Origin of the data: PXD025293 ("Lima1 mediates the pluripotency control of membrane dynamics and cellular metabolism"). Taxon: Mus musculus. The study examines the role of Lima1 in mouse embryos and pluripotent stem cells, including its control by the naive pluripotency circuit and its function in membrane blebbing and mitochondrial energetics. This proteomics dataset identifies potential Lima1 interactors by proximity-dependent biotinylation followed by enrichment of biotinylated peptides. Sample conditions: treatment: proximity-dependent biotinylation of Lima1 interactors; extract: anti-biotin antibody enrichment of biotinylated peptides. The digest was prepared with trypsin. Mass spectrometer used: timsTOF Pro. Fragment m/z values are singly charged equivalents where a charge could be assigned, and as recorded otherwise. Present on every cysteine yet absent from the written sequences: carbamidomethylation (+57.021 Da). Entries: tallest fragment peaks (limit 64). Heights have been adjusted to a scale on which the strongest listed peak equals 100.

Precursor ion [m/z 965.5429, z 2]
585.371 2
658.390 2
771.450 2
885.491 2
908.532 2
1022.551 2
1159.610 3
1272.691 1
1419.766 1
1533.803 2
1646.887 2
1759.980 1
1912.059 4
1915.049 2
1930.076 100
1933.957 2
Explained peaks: y5 585.371 | b6 658.390 | y6 771.450 | y7 885.491 | b8 908.532 | y8 1022.551 | y9 1159.610 | y10 1272.691 | y11 1419.766 | y12 1533.803 | y13 1646.887 | y14 1759.980 | precursor 1930.076
Peptide matches:
  GLLINFIHHNWPSLLR - 0.99
Chemical formula: C92H140N26O20; Theoretical neutral mass: 1929.0737 Da; Precursor mass error: -1.3 ppm; Share of listed intensity explained: 95%; Backbone bonds with an ion: 10 of 15; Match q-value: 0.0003; Protein: DNA topoisomerase 2-alpha (Top2a, Q01320); Neutral mass: 1929.071 Da; Residues whose order the peaks leave open: G1-L2, P12-R16